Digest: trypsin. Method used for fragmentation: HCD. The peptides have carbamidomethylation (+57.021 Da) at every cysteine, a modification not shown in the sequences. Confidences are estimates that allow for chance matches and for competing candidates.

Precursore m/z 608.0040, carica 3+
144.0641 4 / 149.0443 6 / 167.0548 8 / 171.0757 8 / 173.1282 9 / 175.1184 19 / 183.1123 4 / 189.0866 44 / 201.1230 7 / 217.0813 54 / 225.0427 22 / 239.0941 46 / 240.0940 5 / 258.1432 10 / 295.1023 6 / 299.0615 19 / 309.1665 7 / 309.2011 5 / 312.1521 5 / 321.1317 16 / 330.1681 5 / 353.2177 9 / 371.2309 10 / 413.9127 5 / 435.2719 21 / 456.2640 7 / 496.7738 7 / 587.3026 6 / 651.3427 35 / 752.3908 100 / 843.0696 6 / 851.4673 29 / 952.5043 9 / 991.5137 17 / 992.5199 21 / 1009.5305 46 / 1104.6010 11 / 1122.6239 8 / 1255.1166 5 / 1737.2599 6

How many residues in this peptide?
17 residues long.

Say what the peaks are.
175.1184 -> y1, 435.2719 -> y3, 651.3427 -> y5, 752.3908 -> y6, 851.4673 -> y7, 952.5043 -> y8, 1009.5305 -> y9, 1122.6239 -> y10, 217.0813 -> b2, 330.1681 -> b3, 587.3026 -> b6, 991.5137 -> y9-18, 992.5199 -> y9-17, 1104.6010 -> y10-18, 312.1521 -> b3-18, 189.0866 -> a2, 173.1282 -> int. LS-28, 183.1123 -> int. LS-18, 201.1230 -> int. LS, 258.1432 -> int. SLG, 371.2309 -> int. LSLG

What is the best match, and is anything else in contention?
#1 SELSLGLLGTVTSEFLR	very strong, 99%

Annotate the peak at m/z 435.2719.
You are looking at y3 at m/z 435.2719, which corresponds to the last 3 residues (FLR), charge 1+.

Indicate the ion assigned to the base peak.
The signal at m/z 752.3908 is annotated y6: the last 6 residues (TSEFLR), charge 1+.